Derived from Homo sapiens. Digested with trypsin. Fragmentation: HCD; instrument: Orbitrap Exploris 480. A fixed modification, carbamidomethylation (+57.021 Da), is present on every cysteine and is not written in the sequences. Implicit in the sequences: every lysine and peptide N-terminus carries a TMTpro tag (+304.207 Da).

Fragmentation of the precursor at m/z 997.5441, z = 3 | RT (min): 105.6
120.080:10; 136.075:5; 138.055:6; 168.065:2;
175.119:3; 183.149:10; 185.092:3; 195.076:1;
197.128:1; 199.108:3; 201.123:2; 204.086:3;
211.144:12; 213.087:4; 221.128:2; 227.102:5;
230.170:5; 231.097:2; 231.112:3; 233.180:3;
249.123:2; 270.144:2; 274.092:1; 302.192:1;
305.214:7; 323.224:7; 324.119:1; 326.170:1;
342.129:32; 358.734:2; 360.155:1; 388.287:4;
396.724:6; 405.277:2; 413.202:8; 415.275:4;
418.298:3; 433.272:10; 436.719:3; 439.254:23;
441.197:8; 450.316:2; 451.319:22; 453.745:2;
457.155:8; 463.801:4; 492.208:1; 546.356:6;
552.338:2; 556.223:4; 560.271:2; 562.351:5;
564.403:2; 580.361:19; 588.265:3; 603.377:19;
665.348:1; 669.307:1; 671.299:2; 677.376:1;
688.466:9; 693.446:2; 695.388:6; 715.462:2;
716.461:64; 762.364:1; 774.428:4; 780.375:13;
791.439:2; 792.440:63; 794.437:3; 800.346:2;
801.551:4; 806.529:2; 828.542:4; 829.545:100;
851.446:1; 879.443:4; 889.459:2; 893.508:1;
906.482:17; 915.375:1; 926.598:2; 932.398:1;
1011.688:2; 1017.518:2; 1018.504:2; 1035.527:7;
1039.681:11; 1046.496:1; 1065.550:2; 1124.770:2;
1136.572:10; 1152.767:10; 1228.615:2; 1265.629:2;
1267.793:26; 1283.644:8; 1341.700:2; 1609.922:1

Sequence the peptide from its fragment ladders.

The uncharged mass of the precursor at m/z 997.5441 (3+) is 2989.610 Da.

y series from the C-terminal end, starting value H2O + H+ (19.018):
y1 451.319: +432.301 = K(+304.21)
y2 580.361: +129.042 = E
y3 695.388: +115.027 = D
y4 792.440: +97.052 = P
y5 906.482: +114.042 = N
y6 1035.527: +129.045 = E
y7 1136.572: +101.045 = T
y8 1283.644: +147.072 = F
Step from the final y ion to the whole peptide (MH+): 1706.97 = unidentified residues

Here is the b series, read from the N-terminus and starting from a proton (1.007):
b1 433.272: +432.265 = Q with the terminal +304.21
b2 546.356: +113.084 = L/I
b3 603.377: +57.021 = G
b4 716.461: +113.084 = L/I
b5 829.545: +113.084 = L/I
b6 926.598: +97.053 = P
b7 1039.681: +113.083 = L/I
b8 1152.767: +113.086 = L/I
b9 1267.793: +115.026 = D

From b 1267.793, y 1283.644 and the neutral mass: 440.19 = unidentified residues

What the steps support is QLGLLPLLD(440.19 Da)FTENPDEK; they leave the rest open. Read L as L or I.

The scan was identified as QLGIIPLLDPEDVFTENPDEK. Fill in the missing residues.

PEDV accounts for the 440.19 gap (calc. 440.191).
The peptide's calculated mass is 2989.615 Da.

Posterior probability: 0.99
Fragment ions:
120.08: imm. F
183.15: IP-CO internal
185.09: DP-CO internal
199.11: PE-CO internal
211.14: IP internal
213.09: DP internal
221.13: FT-CO internal
227.10: PE internal
231.10: TE internal
231.11: FT-H2O internal
249.12: FT internal
305.21: cleaved tag
324.12: DPE-H2O internal
326.17: LDP internal
342.13: DPE internal
396.72: y4 2+
405.28: a1
433.27: b1
439.25: PLLD internal
441.20: PEDV internal
451.32: y1
453.75: y5 2+
457.16: DPED internal
492.21: FTEN internal
546.36: b2
562.35: y2-H2O
580.36: y2
588.27: PEDVF internal
603.38: b3
665.35: PLLDPE internal
677.38: y3-H2O
688.47: a4
695.39: y3
716.46: b4
774.43: y4-H2O
792.44: y4
801.55: a5
829.55: b5
889.46: y5-NH3
906.48: y5
926.60: b6
1011.69: a7
1017.52: y6-H2O
1018.50: y6-NH3
1035.53: y6
1039.68: b7
1124.77: a8
1136.57: y7
1152.77: b8
1265.63: y8-H2O
1267.79: b9
1283.64: y8